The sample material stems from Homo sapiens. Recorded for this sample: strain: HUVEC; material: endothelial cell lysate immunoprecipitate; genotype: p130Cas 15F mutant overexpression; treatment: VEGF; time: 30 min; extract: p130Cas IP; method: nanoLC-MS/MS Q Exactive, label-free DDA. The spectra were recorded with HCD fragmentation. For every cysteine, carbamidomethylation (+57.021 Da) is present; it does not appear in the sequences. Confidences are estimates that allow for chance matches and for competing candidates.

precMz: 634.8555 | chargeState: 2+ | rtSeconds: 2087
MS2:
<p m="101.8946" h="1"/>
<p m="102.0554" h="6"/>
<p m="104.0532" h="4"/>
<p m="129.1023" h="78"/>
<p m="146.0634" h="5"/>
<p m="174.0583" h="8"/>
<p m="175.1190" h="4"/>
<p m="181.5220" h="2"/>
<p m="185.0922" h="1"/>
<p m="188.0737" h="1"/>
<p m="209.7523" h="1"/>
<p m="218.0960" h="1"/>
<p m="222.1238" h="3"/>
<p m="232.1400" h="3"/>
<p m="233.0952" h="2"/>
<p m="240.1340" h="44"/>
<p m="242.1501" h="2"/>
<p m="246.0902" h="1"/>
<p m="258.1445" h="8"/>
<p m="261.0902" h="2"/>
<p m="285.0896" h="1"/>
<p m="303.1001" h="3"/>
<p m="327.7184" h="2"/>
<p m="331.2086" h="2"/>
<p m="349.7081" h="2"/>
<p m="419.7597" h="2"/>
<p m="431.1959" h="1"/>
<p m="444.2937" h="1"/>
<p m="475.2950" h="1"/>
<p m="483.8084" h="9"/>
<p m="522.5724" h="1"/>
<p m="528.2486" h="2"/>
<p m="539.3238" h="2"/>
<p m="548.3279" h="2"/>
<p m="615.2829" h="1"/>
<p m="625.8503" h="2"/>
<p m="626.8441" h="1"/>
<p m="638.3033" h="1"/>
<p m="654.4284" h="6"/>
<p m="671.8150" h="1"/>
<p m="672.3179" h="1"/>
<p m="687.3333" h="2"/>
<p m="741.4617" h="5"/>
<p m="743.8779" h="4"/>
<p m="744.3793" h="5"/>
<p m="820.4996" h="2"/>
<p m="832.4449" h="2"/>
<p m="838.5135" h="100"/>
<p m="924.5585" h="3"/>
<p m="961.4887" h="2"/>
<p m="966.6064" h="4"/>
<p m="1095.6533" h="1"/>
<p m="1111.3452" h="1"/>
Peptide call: (ac)-MEKPSPLLVGR (confidence 99%)
Molecular formula: C56H97N15O16S | Explained intensity: 66% | Bond coverage: 9 of 10 | Neutral mass: 1267.696 Da | Residues whose order the peaks leave open: P6-L7
Annotated peaks: y1 +R = 175.1190; y2 +G = 232.1400; y3 +V = 331.2086; y4 +L = 444.2937; y6 +PL = 654.4284; y6++ = 327.7184; y7 +S = 741.4617; y8 +P = 838.5135; y8++ = 419.7597; y9 +K = 966.6064; y9++ = 483.8084; y10 +E = 1095.6533; y10++ = 548.3279; b1 +(ac)-M = 174.0583; b2 +E = 303.1001; b3 +K = 431.1959; b4 +P = 528.2486; b5 +S = 615.2829; y8-H2O = 820.4996; y9-NH3++ = 475.2950; y10-H2O++ = 539.3238; b2-H2O = 285.0896; a1 = 146.0634; precursor-H2O++ = 625.8503; PS internal = 185.0922; EK-H2O internal = 240.1340; EK internal = 258.1445; immonium E = 102.0554; immonium M = 104.0532